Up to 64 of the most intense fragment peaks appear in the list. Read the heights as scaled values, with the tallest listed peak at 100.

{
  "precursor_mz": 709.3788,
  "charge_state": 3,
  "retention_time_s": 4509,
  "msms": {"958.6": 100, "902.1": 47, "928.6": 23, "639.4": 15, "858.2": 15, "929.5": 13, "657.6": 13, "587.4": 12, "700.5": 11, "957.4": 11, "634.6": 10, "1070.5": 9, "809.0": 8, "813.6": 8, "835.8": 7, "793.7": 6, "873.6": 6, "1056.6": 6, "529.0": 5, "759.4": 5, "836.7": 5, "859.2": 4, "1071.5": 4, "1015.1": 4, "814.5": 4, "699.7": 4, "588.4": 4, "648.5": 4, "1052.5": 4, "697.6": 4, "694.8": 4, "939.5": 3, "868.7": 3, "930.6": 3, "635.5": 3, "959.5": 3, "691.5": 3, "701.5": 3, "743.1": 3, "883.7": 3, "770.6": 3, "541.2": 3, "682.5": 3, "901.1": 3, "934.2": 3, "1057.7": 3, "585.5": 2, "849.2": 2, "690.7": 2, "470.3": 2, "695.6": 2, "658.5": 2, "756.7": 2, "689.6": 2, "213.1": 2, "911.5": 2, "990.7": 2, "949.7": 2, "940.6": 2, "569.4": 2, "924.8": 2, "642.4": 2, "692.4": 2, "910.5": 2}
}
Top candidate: [-17.0265]-QDGKETSEVLKDILPETIK
Certainty: 99%
Also possible: n/a
PTMs: cyclisation to pyroglutamate on the N-terminus; Precursor mass error: -0.4 ppm; Matched intensity: 35%; Bond coverage: 9 of 18; Protein: Glycine--tRNA ligase beta subunit (glyS, Q182B8); Residues: 121-139; Neutral mass: 2125.115 Da
Explained peaks: 587.4 y5, 700.5 y6, 813.6 y7, 928.6 y8, 1056.6 y9, 529.0 y9^2+, 585.5 y10^2+, 743.1 y13^2+, 858.2 y15^2+, 541.2 b5, 642.4 b6, 957.4 b9, 1070.5 b10, 657.6 b12^2+, 682.5 y6-H2O, 911.5 y8-NH3, 1052.5 b10-H2O, 588.4 y5 isotope, 701.5 y6 isotope, 814.5 y7 isotope, 929.5 y8 isotope, 1057.7 y9 isotope, 1071.5 b10 isotope

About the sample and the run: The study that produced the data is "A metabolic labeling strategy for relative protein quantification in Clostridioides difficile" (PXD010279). Source organism: Clostridioides difficile 630. Sample details: strain: 630Δerm; material: cells; extract: cytosolic protein fraction; medium: brain heart infusion (BHI) complex medium; time: early stationary phase; internal standard: 15N-labelled cells grown on 15N-CDCM. The proteins had been digested by trypsin. How were the spectra acquired? On LTQ Orbitrap Velos, using CID. Fragment m/z values are accurate only to about 0.5.